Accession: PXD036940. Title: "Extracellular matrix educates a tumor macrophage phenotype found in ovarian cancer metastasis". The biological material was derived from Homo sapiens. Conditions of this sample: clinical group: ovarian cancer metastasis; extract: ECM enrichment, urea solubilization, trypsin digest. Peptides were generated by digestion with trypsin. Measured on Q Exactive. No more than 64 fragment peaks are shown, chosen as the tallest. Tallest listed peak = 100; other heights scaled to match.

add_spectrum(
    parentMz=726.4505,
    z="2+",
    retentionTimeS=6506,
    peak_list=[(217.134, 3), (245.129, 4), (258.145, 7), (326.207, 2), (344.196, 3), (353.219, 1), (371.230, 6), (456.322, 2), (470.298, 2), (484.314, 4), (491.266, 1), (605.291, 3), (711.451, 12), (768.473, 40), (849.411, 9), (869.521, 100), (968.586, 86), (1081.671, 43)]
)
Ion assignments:
711.45: y6
768.47: y7
869.52: y8
968.59: y9
1081.67: y10
258.15: b3
371.23: b4
484.31: b5
353.22: b4-H2O
Interpretation: SGLLLVTGPLVLNR
Estimated confidence: probable
Elemental formula: C66H118N18O18
Calculated monoisotopic mass: 1450.8871 Da
Matched intensity: 91%
Bonds covered: 6 of 13
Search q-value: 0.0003
Species: Homo sapiens
Neutral mass: 1450.886 Da
Cleavage: one end was not made by the enzyme
Residues the ladder does not order: S1-L3, P9-R14